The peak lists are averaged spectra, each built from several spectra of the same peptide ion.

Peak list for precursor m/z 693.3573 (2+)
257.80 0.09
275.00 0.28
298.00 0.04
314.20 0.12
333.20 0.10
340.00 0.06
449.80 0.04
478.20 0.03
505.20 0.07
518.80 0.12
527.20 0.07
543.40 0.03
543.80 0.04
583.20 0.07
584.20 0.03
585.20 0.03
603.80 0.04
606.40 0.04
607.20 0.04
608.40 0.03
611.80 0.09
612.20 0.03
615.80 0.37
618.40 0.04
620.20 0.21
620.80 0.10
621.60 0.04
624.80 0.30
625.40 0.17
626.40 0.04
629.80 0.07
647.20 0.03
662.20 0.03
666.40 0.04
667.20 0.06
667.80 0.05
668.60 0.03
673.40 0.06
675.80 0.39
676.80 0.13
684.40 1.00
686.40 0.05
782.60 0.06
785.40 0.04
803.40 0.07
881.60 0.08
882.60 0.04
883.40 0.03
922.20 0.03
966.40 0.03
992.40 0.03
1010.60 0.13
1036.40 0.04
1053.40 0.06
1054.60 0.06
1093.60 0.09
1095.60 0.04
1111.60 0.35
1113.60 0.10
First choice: HHTEVAQHLWK
Probability correct: 99%
PTMs: none | Chemical formula: C63H92N20O16 | Monoisotopic mass: 1384.7000 Da | Matched intensity: 53% | Bond coverage: 7 of 10 | Order taken from the database: V5-Q7, H8-L9
Interpreted peaks: 333.20 [y2 +WK], 583.20 [y4 +HL], 881.60 [y7 +VAQ], 1010.60 [y8 +E], 1111.60 [y9 +T], 624.80 [y10²⁺ +H], 275.00 [b2 +HH], 505.20 [b4 +TE], 803.40 [b7 +VAQ], 1053.40 [b9 +HL], 620.80 [b10²⁺ +W], 1093.60 [y9-H2O], 615.80 [y10-H2O²⁺], 785.40 [b7-H2O], 684.40 [p-H2O²⁺], 584.20 [y4 13C], 882.60 [y7 13C]

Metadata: Sample origin: Danio rerio. Fragmentation: CID. The fragment scans are low resolution (about ±0.5 m/z).